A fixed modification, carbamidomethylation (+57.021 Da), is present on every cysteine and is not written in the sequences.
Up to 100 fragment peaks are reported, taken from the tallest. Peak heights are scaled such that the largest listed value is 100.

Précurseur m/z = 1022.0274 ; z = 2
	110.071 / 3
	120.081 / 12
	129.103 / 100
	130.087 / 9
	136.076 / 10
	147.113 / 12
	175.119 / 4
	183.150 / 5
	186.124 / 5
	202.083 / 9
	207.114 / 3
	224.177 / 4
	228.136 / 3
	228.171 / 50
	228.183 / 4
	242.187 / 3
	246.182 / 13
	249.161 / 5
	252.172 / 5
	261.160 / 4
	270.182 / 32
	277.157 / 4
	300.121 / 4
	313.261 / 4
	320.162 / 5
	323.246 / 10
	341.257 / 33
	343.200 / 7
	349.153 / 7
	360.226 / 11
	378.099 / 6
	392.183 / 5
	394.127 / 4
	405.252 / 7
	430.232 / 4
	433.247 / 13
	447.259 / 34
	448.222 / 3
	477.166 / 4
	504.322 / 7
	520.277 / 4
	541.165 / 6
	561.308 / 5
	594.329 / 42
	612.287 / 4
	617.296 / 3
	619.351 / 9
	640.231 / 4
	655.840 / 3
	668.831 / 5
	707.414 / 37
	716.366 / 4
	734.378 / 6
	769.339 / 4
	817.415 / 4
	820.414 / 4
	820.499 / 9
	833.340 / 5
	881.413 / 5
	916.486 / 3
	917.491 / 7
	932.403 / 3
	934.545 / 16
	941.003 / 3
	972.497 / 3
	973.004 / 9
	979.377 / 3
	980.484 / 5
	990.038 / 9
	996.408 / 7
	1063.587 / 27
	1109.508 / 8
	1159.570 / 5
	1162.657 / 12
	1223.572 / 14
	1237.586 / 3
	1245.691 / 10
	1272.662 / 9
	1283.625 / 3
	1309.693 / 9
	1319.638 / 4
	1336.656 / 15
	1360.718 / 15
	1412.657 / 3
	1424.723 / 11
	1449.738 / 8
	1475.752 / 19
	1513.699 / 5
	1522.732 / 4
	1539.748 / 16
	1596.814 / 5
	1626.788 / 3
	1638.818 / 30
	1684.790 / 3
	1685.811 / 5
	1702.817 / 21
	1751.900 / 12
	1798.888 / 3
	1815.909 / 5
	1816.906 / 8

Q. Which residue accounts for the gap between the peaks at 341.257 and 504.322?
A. The interval measures 163.065 and matches tyrosine (Y), residue mass 163.063.

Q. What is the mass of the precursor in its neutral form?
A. 2042.040 Da, which is the difference m/z − 1.00728 multiplied by 2.

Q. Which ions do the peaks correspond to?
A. y(1)+ +K = 147.113 | y(2)+ +V = 246.182 | y(3)+ +N = 360.226 | y(4)+ +S = 447.259 | y(5)+ +F = 594.329 | y(6)+ +L = 707.414 | y(7)+ +I = 820.499 | y(8)+ +N = 934.545 | y(9)+ +E = 1063.587 | y(10)+ +V = 1162.657 | y(11)+ +M(ox) = 1309.693 | y(12)+ +D = 1424.723 | y(13)+ +D = 1539.748 | y(14)+ +Y = 1702.817 | y(15)+ +I = 1815.909 | y(16)++ +K = 972.497 | b(2)+ +VK = 228.171 | b(3)+ +I = 341.257 | b(4)+ +Y = 504.322 | b(5)+ +D = 619.351 | b(6)+ +D = 734.378 | b(7)+ +M(ox) = 881.413 | b(8)+ +V = 980.484 | b(10)+ +EN = 1223.572 | b(10)++ = 612.287 | b(11)+ +I = 1336.656 | b(11)++ = 668.831 | b(12)+ +L = 1449.738 | b(13)+ +F = 1596.814 | y(1)-H2O+ = 129.103 | y(1)-NH3+ = 130.087 | y(3)-NH3+ = 343.200 | y(4)-NH3+ = 430.232 | y(11)-CH4SO+ = 1245.691 | y(12)-CH4SO+ = 1360.718 | y(13)-CH4SO+ = 1475.752 | y(13)-NH3+ = 1522.732 | y(14)-CH4SO+ = 1638.818 | y(14)-H2O+ = 1684.790 | y(15)-CH4SO+ = 1751.900 | b(3)-H2O+ = 323.246 | b(6)-H2O+ = 716.366 | b(7)-CH4SO+ = 817.415 | b(8)-CH4SO+ = 916.486 | b(10)-CH4SO+ = 1159.570 | b(11)-CH4SO+ = 1272.662 | b(11)-NH3+ = 1319.638 | a(3)+ = 313.261 | p-CH4SO++ = 990.038 | int(SN) = 202.083 | int(NI) = 228.136 | int(KI) = 242.187 | int(IY-CO) = 249.161 | int(LF) = 261.160 | int(IY) = 277.157 | int(FSN) = 349.153 | int(DDM(ox)) = 378.099 | int(IYD) = 392.183 | int(YDD) = 394.127 | int(KIY) = 405.252 | int(FSNV) = 448.222 | int(DDM(ox)V) = 477.166 | int(KIYD) = 520.277 | int(YDDM(ox)) = 541.165 | imm F = 120.081 | imm Y = 136.076 | y(14)-H2O+ isotope = 1685.811 | y(15)+ isotope = 1816.906

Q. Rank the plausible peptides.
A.
1. VKIYDDM(ox)VENILFSNVK (prob. 99%)

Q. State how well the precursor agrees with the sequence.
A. Calculated m/z 1022.0270 implies an error of +0.4 ppm.

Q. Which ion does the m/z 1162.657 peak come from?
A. The peak at m/z 1162.657 belongs to y(10)+, i.e. the last 10 residues (VENILFSNVK), charge 1+.